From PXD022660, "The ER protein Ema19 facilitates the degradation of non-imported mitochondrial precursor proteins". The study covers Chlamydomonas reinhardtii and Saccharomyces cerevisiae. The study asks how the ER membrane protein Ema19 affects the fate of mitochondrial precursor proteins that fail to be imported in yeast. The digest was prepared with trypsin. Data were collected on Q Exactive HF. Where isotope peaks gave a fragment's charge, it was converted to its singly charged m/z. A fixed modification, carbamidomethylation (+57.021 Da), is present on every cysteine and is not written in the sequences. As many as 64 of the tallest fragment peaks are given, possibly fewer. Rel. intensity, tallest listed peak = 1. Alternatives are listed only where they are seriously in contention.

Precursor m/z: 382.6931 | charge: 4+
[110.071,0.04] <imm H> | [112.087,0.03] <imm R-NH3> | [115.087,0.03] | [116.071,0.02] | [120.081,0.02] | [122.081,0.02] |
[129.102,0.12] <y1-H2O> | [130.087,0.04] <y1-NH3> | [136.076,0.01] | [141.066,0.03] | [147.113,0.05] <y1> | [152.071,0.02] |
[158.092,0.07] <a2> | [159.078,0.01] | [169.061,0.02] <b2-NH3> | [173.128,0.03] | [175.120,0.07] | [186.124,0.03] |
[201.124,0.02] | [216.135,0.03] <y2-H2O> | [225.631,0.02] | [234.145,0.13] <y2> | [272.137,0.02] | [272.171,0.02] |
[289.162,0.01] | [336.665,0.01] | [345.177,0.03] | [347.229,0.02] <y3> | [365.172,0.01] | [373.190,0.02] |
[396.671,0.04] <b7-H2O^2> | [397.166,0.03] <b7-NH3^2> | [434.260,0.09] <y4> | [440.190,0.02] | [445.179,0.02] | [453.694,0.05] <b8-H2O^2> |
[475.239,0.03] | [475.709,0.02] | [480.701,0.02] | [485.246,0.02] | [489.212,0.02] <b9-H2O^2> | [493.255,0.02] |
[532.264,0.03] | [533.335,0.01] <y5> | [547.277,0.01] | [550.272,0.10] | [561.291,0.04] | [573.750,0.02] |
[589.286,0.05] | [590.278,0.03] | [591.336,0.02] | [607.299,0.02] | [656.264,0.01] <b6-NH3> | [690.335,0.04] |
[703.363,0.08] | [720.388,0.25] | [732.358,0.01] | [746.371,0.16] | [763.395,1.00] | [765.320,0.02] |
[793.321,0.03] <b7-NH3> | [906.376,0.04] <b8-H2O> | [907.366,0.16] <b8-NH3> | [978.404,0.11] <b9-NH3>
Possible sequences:
1. QGESDRHNAVSLSK	good
Mods: none
Elemental formula: C61H102N22O24
Theoretical neutral mass: 1526.7437 Da
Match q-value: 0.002
Source protein: Nucleolar GTP-binding protein 1 (NOG1, Q02892)
Location: 619-632
Organism: Saccharomyces cerevisiae
Residues the ladder does not order: Q1-A9